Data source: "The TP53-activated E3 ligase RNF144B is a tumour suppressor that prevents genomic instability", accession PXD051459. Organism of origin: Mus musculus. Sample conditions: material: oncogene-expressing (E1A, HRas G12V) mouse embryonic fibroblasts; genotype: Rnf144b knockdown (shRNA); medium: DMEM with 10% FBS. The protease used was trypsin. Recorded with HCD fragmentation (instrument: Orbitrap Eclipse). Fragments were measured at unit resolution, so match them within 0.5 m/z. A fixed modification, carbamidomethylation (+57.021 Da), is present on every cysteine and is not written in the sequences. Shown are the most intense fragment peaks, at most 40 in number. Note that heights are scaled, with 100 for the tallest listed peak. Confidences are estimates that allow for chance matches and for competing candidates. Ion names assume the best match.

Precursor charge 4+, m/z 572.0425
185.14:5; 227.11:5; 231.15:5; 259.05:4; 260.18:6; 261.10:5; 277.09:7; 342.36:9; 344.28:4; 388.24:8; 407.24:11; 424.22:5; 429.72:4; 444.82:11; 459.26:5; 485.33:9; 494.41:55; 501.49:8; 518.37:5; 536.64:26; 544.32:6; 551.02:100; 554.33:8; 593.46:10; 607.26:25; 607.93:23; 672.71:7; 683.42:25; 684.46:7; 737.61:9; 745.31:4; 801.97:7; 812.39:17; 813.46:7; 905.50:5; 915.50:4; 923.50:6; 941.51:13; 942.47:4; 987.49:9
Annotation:
| m/z | ion |
|---|---|
| 260.18 | y2 +LK |
| 407.24 | y3 +F |
| 683.42 | y5 +FE |
| 342.36 | y5++ |
| 812.39 | y6 +E |
| 941.51 | y7 +E |
| 536.64 | y8++ +M |
| 593.46 | y9++ +L |
| 745.31 | b6 |
| 429.72 | b7++ +I |
| 987.49 | b8 +E |
| 494.41 | b8++ |
| 551.02 | b9++ +L |
| 607.26 | b10++ +L |
| 737.61 | b12++ +ME |
| 801.97 | b13++ +E |
| 518.37 | y4-H2O |
| 923.50 | y7-H2O |
| 185.14 | a2 |
| 684.46 | y5 iso1 |
| 813.46 | y6 iso1 |
| 942.47 | y7 iso1 |
Peptide: VLHEEHIELLMEEFEFLK (prob. 99%)
Mods: none
Mass error: -1.8 ppm
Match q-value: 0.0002
Protein: Biliverdin reductase A (Blvra, Q9CY64)
Location: 119-136
Taxon: Mus musculus
Neutral mass: 2284.141 Da
Order taken from the database: V1-H6, F14-E15, L17-K18